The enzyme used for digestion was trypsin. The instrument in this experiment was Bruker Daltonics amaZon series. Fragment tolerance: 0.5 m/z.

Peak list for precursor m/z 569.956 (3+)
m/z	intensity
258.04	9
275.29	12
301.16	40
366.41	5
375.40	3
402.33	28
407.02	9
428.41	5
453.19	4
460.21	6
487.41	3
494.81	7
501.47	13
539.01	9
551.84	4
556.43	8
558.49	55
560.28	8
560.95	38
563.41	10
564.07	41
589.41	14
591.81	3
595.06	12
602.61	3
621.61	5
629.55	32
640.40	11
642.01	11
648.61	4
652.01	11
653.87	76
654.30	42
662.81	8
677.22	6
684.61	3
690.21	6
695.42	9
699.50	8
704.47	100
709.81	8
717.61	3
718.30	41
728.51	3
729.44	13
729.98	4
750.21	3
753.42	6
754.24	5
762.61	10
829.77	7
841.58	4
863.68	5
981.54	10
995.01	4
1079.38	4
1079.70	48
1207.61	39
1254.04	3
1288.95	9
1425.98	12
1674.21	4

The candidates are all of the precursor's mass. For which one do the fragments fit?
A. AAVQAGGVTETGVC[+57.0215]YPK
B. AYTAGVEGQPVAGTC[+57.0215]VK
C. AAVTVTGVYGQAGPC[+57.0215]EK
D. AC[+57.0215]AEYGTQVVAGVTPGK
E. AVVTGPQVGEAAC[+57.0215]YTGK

Choose D, AC[+57.0215]AEYGTQVVAGVTPGK. b and y ion matches: 2 for A, 3 for B, 1 for C, 11 for D and 4 for E.

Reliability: 99%
Fragment assignments: 275.29 is a3, 301.16 is y3, 402.33 is y4, 501.47 is y5, 558.49 is y6, 564.07 is precursor-H2O^3+, 629.55 is y7, 653.87 is b13^2+, 695.42 is b14-H2O^2+, 704.47 is b14^2+, 728.51 is y8, 729.98 is y15-H2O^2+, 753.42 is b7, 1079.70 is b10, 1207.61 is b12